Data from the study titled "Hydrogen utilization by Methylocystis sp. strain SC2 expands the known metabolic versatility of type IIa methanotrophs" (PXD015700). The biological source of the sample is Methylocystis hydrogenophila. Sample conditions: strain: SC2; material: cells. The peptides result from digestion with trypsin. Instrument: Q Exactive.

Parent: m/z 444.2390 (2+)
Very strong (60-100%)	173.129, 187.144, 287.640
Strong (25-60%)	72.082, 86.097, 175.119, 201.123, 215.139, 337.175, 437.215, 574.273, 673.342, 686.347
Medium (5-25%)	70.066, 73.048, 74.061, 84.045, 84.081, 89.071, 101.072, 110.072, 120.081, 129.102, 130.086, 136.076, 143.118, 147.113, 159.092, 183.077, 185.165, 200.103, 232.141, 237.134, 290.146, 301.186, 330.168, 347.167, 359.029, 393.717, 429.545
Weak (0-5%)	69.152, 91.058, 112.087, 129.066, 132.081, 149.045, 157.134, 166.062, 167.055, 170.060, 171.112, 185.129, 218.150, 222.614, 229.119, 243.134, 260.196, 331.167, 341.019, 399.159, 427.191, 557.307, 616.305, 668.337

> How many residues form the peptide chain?
Peptide length = 7 residues.

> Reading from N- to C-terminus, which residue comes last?
R, arginine.

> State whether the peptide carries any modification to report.
No modifications to list.

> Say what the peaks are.
72.082  immonium V
74.061  a1
86.097  immonium L/I
110.072  immonium H
112.087  immonium R-NH3
120.081  immonium F
175.119  y1
187.144  a2
215.139  b2
237.134  internal VH
287.640  y4^2
290.146  y2
337.175  y5^2
393.717  y6^2
437.215  y3
574.273  y4
673.342  y5

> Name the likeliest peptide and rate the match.
TLVHFDR (confident, 99%)

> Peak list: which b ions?
b2.